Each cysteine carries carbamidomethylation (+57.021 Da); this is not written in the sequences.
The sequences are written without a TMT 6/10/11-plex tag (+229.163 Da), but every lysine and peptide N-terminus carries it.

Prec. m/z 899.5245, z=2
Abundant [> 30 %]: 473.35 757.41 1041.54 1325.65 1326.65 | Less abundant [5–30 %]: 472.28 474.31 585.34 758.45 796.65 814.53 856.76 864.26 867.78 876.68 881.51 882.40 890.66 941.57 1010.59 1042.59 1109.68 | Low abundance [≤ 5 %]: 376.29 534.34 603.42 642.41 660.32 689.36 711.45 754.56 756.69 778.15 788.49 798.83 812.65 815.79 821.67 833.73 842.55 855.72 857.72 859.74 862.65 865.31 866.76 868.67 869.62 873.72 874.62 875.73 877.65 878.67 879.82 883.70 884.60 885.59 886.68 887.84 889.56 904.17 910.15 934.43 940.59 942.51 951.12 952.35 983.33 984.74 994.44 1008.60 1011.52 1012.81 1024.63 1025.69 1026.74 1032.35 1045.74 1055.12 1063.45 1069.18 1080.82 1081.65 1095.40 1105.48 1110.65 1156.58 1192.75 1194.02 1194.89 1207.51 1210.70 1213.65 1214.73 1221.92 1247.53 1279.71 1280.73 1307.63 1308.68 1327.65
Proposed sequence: T[Formyl]LLGDGPVVTDPK
Estimated confidence: 90%
Elemental formula: C75[13C]8H138N16[15N]2O25 | Theoretical neutral mass: 1797.0290 Da | Error: +3.0 ppm | Share of listed intensity explained: 60% | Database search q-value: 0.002 | Taxon: Homo sapiens | Measured neutral mass: 1797.034 Da
Labelled peaks: 376.29: y1, 473.35: y2, 689.36: y4, 788.49: y5, 1041.54: y8, 1213.65: y10, 472.28: b2, 585.34: b3, 642.41: b4, 757.41: b5, 814.53: b6, 1010.59: b8, 1109.68: b9, 1210.70: b10, 1325.65: b11, 1024.63: y8-NH3, 1192.75: b10-H2O, 1307.63: b11-H2O, 890.66: parent-H2O++, 474.31: y2 iso1, 758.45: b5 iso1, 1011.52: b8 iso1, 1025.69: y8-NH3 iso1, 1042.59: y8 iso1, 1110.65: b9 iso1, 1214.73: y10 iso1

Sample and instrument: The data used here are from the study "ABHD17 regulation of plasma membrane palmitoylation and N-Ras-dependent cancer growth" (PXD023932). Material from Homo sapiens was analysed. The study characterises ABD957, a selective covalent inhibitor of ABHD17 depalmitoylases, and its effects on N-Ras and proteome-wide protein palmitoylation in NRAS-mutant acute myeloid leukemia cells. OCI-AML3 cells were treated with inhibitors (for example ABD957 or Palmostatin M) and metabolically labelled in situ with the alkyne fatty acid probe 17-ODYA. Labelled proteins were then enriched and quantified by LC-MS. The sample: strain: OCI-AML3; material: cells. Enzyme: trypsin. Fragmentation type: CID. Fragment tolerance: 0.5 m/z.